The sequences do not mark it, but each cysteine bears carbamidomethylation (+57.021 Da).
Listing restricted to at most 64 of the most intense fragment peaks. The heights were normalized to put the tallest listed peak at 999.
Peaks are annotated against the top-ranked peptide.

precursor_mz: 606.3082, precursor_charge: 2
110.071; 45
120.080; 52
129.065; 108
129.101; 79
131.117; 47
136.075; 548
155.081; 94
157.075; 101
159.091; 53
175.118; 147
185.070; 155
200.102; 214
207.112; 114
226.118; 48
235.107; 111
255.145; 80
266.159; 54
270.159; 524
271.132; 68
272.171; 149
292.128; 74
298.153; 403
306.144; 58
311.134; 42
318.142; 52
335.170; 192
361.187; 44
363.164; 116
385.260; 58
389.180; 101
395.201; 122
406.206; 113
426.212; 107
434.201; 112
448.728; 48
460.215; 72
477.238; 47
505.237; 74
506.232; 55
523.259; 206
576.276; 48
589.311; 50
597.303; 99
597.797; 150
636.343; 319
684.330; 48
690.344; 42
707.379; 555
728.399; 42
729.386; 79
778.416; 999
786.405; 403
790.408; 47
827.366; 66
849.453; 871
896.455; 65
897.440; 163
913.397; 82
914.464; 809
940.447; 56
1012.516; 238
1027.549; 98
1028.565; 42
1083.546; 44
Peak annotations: 129.065 [b2] | 136.075 [immonium Y] | 175.118 [y1] | 200.102 [b3] | 207.112 [int. AY-CO] | 235.107 [int. AY] | 292.128 [int. GAY] | 306.144 [int. AYA] | 335.170 [a4] | 363.164 [b4] | 395.201 [y3] | 406.206 [a5] | 434.201 [b5] | 505.237 [b6] | 506.232 [y4-NH3] | 523.259 [y4] | 576.276 [b7] | 597.303 [precursor-H2O++] | 597.797 [precursor-NH3++] | 636.343 [y5] | 707.379 [y6] | 778.416 [y7] | 849.453 [y8] | 1012.516 [y9] | 1083.546 [y10]
Candidate: AGAYAAALQGYR [near certain]
PTMs: none | Theoretical neutral mass: 1210.6095 Da | Precursor mass error: -6.3 ppm | Protein: Sorting nexin-15 (SNX15, Q9NRS6) | Observed mass: 1210.602 Da | Order not fixed by the main ion series: A1-G2, G10-Y11

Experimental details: The sample under study is from Homo sapiens. Experimental condition: material: colon biopsy tissue; clinical group: severe ulcerative colitis; treatment: none (no infliximab history). The peptides come from proteins digested with trypsin. Tandem mass spectra were obtained on Orbitrap Exploris 480 by means of HCD fragmentation.